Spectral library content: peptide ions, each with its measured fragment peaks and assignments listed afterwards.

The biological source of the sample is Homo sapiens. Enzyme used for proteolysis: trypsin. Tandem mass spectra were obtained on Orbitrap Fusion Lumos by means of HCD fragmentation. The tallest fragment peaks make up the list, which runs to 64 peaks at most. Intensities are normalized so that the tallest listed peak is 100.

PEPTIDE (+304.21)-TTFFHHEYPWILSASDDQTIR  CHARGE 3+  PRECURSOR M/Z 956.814
110.071	49.0 = Imm-H
166.861	3.3
166.972	3.2
175.119	9.4 = y1
178.407	25.2
239.114	4.8 = int. HE-28
249.098	4.2 = int. HE-18
256.144	5.3 = int. PW-28
267.109	15.3 = int. HE
275.125	5.1 = int. HH
284.139	12.4 = int. PW
397.223	6.2 = int. PWI
406.262	5.0 = b1
412.162	12.3 = int. HEY-18
430.172	7.5 = int. HEY
469.757	19.8 = b5(2+)
507.310	5.0 = b2
517.309	31.5 = y4
524.289	18.6
538.286	28.7 = b6(2+)
588.810	13.9
593.802	3.5 = b7-18(2+)
602.808	78.7 = b7(2+)
632.337	20.0 = y5
654.379	17.2 = b3
670.342	15.8
671.405	3.2
684.339	35.8 = b8(2+)
732.866	6.6 = b9(2+)
733.367	6.9 = b9(2+) M+1
773.452	8.3 = a4
801.447	48.7 = b4
811.908	7.2
812.409	10.3
825.906	7.0 = b10(2+)
826.406	12.1 = b10(2+) M+1
834.396	7.6 = y7
868.450	4.2
868.952	5.3
882.448	6.2 = b11(2+)
905.432	11.5 = y8
910.511	18.0 = a5
938.506	63.7 = b5
951.146	3.7 = precursor-17(3+)
992.464	32.7 = y9
1075.564	5.9 = b6
1105.548	41.9 = y10
1204.607	10.2 = b7
1207.536	3.2
1218.632	22.4 = y11
1354.652	4.4
1367.671	7.1 = b8
1404.712	14.1 = y12
1483.753	4.0 = y13-18
1484.751	5.8 = y13-17
1501.764	100.0 = y13
1646.816	3.2 = y14-18
1664.826	25.8 = y14
1665.829	33.0 = y14 M+1
1776.860	4.3 = y15-17
1793.869	14.0 = y15
1794.871	17.2 = y15 M+1
1930.928	3.5 = y16
1931.931	6.2 = y16 M+1
Confidence in the match: 0.99

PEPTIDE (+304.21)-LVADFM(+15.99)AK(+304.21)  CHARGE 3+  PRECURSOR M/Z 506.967
120.081	58.1 = Imm-F
120.084	1.4
120.086	1.4
178.405	10.5
178.412	9.9
187.071	4.4 = int. AD
191.084	4.1 = int. M(+15.99)A-28
203.117	1.6
214.086	10.3
219.079	1.5 = int. M(+15.99)A
230.170	4.1
231.112	2.2
232.176	1.5
233.180	1.7
235.107	3.4
286.139	2.3 = int. VAD
288.134	4.6
293.679	1.8
294.706	1.8
295.111	2.3 = int. FM(+15.99)
303.200	11.8 = y3-64(2+)
305.214	5.7 = intact tag
334.139	1.0 = int. ADF
335.200	3.6 = y3(2+)
346.139	1.1
352.219	1.6
376.735	3.6
388.288	3.1
390.303	4.4 = a1
410.137	1.2 = int. DFM(+15.99)
417.296	1.1
418.298	25.3 = b1
434.248	1.3
450.318	1.7
451.320	41.9 = y1
461.304	1.1
479.630	2.5
485.633	7.2 = precursor-64(3+)
488.793	2.1
489.372	2.1 = a2
504.348	1.6 = y2-18
516.364	1.4
517.367	33.3 = b2
521.355	2.9
522.357	67.3 = y2
532.341	4.8
565.367	1.4
578.371	1.0
588.404	14.2 = b3
605.394	8.4 = y3-64
605.431	1.3
650.886	1.1
669.392	6.0 = y3
679.885	1.1
682.394	1.1
702.428	4.0
703.430	100.0 = b4
752.463	1.3 = y4-64
822.504	5.4 = a5
849.499	1.1
850.499	24.4 = b5
938.527	1.2 = y6-64
Confidence in the match: 0.99

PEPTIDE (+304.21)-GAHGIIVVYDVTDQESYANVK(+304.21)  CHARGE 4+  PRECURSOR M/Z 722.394
136.076	49.6 = Imm-Y
178.409	70.9
186.124	4.2
217.082	6.9 = int. TD
223.108	9.3
230.170	5.2
244.093	6.7 = int. DQ
258.108	6.2 = int. QE
279.097	4.5 = int. YD
285.670	9.2 = b3(2+)
305.214	6.4 = intact tag
314.180	51.6 = b4(2+)
327.130	7.2 = int. TDQ-18
335.106	5.2
345.140	9.9 = int. TDQ
352.133	7.0
356.725	20.3
370.722	57.7 = b5(2+)
378.166	7.1 = int. VYD
388.288	5.7
413.267	16.0
425.130	4.8
427.265	90.0 = b6(2+)
433.273	4.8 = b2
451.320	94.5 = y1
462.801	12.2
476.297	4.0
476.799	80.3 = b7(2+)
477.234	4.6 = int. VVYD
490.263	4.7
504.622	3.9
504.957	5.2
510.626	8.3
512.335	6.3
526.333	57.1 = b8(2+)
550.389	30.4 = y2
560.373	5.1
570.332	6.7 = b3
607.864	10.6 = b9(2+)
627.354	6.6 = b4
647.405	8.1 = y3-17
664.432	46.5 = y3
665.378	100.0 = b10(2+)
714.912	19.1 = b11(2+)
715.413	21.1 = b11(2+) M+1
718.442	9.8 = y4-17
735.468	36.5 = y4
740.438	13.9 = b5
756.430	7.5 = b12-18(2+)
765.435	9.4 = b12(2+)
822.949	13.0 = b13(2+)
853.521	15.9 = b6
887.479	6.3
898.532	8.8 = y5
952.002	4.3
952.590	17.1 = b7
968.539	5.0 = y6-17
979.519	6.0
985.563	10.0 = y6
986.010	5.8 = b16-18(2+)
986.510	8.5 = b16-17(2+)
1051.657	13.4 = b8
1092.604	5.2
1329.747	4.9 = b10
Confidence in the match: 0.99

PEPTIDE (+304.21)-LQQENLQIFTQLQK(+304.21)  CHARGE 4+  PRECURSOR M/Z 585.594
120.081	19.7 = Imm-F
136.076	6.5
149.445	5.9
149.469	7.3
149.479	8.0
149.484	6.5
149.489	9.4
149.494	10.7
149.499	8.8
149.504	12.8
149.509	8.5
149.513	19.4
149.519	19.1
149.523	29.7
149.529	38.5
149.533	29.8
149.539	78.4
149.544	100.0
149.550	52.9
149.554	32.9
149.560	40.2
149.565	22.3
149.570	22.4
149.575	13.2
149.579	10.4
149.585	12.5
149.589	8.9
149.594	11.9
149.599	6.7
149.604	8.4
149.609	6.8
149.614	6.5
149.619	6.8
149.629	6.9
178.407	52.9
230.113	6.5
230.170	6.0
242.150	10.4
305.214	9.7 = intact tag
322.208	9.4
402.233	6.4
418.299	33.3 = b1
451.320	45.7 = y1
461.305	12.7
479.306	7.9
515.796	17.7
519.316	6.3
543.828	7.7
546.357	30.4 = b2
560.373	11.3
562.352	10.6 = y2-17
579.379	28.6 = y2
625.359	11.6
643.410	18.6
661.421	27.1
674.416	18.0 = b3
682.873	6.2
692.463	19.9 = y3
726.388	19.3
774.505	12.3
803.457	7.0 = b4
917.500	17.9 = b5
1030.583	6.5 = b6
1158.644	8.2 = b7
Confidence in the match: 0.99

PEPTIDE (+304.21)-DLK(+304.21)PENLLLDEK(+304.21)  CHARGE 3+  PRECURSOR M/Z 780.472
110.072	26.2
120.081	12.9
136.076	10.4
159.092	10.8
175.119	10.5
178.405	67.7
178.411	100.0
230.170	45.4
233.180	21.3
305.215	39.5 = intact tag
323.225	27.4
388.289	22.4
418.299	14.5
420.242	39.8 = b1
440.284	11.7
451.321	87.8 = y1
469.321	11.1
483.318	52.3 = b3(2+)
533.326	10.6 = b2
548.374	18.2
552.370	9.5
553.332	9.0
564.405	10.1
580.363	51.1 = y2
596.366	17.1 = b5(2+)
653.388	38.6 = b6(2+)
689.453	32.6
695.390	61.3 = y3
695.932	19.7
696.435	21.6
709.930	48.1 = b7(2+)
748.914	23.3
752.473	10.4
752.974	11.7
766.471	37.0 = b8(2+)
766.972	39.0 = b8(2+) M+1
774.799	16.9 = precursor-17(3+)
804.495	11.4
805.491	12.9
808.475	53.0 = y4
811.510	9.3
823.515	20.2
880.526	19.4 = b10(2+)
881.028	23.8 = b10(2+) M+1
904.545	13.2
921.557	26.7 = y5
961.087	9.3
965.629	25.1 = b3
1018.600	10.1
1054.620	10.6
1081.627	12.5
1089.641	34.9
1090.137	86.1
1092.142	56.4
1093.145	99.1
1148.683	10.8 = y7
1374.780	39.3 = y9
1375.783	47.6 = y9 M+1
1398.745	11.0
1399.743	12.6
1400.659	9.9
1404.767	12.7
1600.911	9.5
1822.289	12.4
Confidence in the match: 0.99